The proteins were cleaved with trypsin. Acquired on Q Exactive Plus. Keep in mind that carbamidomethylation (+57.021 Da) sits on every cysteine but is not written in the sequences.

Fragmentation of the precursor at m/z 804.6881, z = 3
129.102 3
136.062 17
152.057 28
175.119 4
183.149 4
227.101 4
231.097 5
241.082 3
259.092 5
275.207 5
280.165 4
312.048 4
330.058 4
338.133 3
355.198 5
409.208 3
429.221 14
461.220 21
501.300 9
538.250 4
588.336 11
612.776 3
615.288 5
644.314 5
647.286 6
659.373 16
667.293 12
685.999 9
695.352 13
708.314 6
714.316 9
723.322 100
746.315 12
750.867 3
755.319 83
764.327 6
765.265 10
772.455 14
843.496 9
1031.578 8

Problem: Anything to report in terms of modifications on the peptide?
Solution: Yes, specifically phosphorylation on S5.

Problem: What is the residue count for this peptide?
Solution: It contains 21 residues.

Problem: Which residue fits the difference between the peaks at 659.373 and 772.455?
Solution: Subtraction gives 113.082, which matches the residue mass of leucine or isoleucine (L/I) (113.084).

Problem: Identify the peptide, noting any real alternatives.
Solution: EEPLS[Phospho]EEEPCTSTAIASPEKK, good, 95%

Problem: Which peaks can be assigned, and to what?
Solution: {"y1-H2O": 129.102, "a2": 231.097, "b2-H2O": 241.082, "b2": 259.092, "y2": 275.207, "b3-H2O": 338.133, "internal PEK": 355.198, "y4": 501.300, "b5-H3PO4": 538.250, "y5": 588.336, "y6": 659.373, "b6-H3PO4": 667.293, "y13++": 695.352, "y14-H2O++": 750.867, "b6": 765.265, "y7": 772.455, "y8": 843.496, "y10": 1031.578}